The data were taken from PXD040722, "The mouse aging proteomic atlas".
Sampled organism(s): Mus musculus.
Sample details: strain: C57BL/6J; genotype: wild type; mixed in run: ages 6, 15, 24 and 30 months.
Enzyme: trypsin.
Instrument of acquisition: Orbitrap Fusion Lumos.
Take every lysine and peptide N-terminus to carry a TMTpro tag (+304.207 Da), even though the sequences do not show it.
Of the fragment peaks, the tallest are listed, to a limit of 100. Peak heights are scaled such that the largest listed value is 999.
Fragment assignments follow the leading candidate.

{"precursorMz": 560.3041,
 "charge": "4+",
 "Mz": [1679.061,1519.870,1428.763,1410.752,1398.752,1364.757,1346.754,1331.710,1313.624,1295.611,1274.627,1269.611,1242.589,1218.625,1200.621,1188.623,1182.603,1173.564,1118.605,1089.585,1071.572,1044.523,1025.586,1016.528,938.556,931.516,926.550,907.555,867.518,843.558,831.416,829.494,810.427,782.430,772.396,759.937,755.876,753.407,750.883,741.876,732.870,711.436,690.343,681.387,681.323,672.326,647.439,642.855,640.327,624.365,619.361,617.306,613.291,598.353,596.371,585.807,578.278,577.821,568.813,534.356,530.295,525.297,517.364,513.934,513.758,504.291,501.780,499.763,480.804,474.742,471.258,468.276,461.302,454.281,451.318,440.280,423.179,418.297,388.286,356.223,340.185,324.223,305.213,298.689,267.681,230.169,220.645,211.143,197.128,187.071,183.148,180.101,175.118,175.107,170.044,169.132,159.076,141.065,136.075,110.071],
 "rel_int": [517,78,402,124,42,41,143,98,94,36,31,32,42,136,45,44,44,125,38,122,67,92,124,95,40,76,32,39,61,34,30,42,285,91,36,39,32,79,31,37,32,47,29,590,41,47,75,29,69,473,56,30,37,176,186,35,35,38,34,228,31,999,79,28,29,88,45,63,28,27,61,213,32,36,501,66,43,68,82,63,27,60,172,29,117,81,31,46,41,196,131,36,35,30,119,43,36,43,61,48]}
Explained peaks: [(451.318, "y1 +K"), (598.353, "y2 +M[Oxidation]"), (711.436, "y3 +L"), (356.223, "y3++"), (907.555, "y5 +PV"), (454.281, "y5++"), (1218.625, "y8 +E[Cation:Al]SA"), (1331.710, "y9 +L"), (1428.763, "y10 +P"), (468.276, "b1 +Y"), (525.297, "b2 +G"), (624.365, "b3 +V"), (681.387, "b4 +G"), (810.427, "b5 +E"), (1173.564, "b8 +PLE[Cation:Al]"), (534.356, "y2-CH4SO"), (647.439, "y3-CH4SO"), (324.223, "y3-CH4SO++"), (843.558, "y5-CH4SO"), (1200.621, "y8-H2O"), (1364.757, "y10-CH4SO"), (1410.752, "y10-H2O"), (1242.589, "b9-H2O"), (1313.624, "b10-H2O"), (440.280, "a1"), (596.371, "a3"), (782.430, "a5"), (141.065, "internal-SA-H2O"), (159.076, "internal-SA"), (169.132, "internal-PV-CO"), (183.148, "internal-PL-CO"), (187.071, "internal-GE"), (197.128, "internal-PV"), (211.143, "internal-PL"), (340.185, "internal-EPL"), (136.075, "Imm-Y"), (305.213, "cleaved tag")]
Rank 1: YGVGEPLESAPVLM[Oxidation]K with an aluminium ion in place of three protons (+23.958 Da) (unlocalised)
Probability correct: 90%
Source protein: Titin (Ttn, A2ASS6)
Protein positions: 25588-25602
Precursor neutral mass: 2237.187 Da